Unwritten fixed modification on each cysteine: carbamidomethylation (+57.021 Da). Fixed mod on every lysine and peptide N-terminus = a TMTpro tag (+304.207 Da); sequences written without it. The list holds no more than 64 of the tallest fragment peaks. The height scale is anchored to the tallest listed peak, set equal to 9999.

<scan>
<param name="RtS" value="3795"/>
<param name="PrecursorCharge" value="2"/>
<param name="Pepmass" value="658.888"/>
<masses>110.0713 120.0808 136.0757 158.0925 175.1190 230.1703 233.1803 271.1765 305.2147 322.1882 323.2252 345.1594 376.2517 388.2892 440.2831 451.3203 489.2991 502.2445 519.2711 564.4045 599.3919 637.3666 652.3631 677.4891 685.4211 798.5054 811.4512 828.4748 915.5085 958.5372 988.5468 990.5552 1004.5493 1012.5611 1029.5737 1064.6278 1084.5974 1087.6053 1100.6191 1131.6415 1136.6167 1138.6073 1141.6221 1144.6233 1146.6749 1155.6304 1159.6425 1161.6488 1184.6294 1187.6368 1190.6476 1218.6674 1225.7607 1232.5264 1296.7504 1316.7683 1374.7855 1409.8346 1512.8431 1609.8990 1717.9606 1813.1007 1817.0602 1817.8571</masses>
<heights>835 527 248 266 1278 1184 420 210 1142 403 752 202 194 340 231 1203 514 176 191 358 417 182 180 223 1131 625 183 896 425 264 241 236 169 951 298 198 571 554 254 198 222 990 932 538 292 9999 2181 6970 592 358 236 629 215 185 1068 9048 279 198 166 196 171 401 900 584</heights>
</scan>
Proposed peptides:
1) PSPVICALR	probable
Molecular formula: C52[13C]7H102N14[15N]2O15S
Theoretical neutral mass: 1315.7607 Da
Intensity explained: 30%
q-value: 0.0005
Species: Rattus norvegicus
Measured neutral mass: 1315.761 Da
Fragment assignments: 1316.77 = precursor, 175.12 = y1, 305.21 = whole tag, 685.42 = b4, 828.47 = y7, 798.51 = b5, 489.30 = b2, 915.51 = y8, 1029.57 = b7, 158.09 = y1-17, 958.54 = b6, 271.18 = y2-17, 519.27 = y4, 811.45 = y7-17, 502.24 = y4-17

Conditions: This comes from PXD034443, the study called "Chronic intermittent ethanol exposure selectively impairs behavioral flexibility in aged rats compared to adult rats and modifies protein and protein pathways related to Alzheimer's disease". In terms of species, the sample is from Rattus norvegicus. Sample details: material: hippocampus; time: young adult (8 weeks old at start); tmt mix: ethanol gavage and water gavage rats; fraction: 10. The digesting enzyme was trypsin. The mass spectrometer used for acquisition was Q Exactive HF.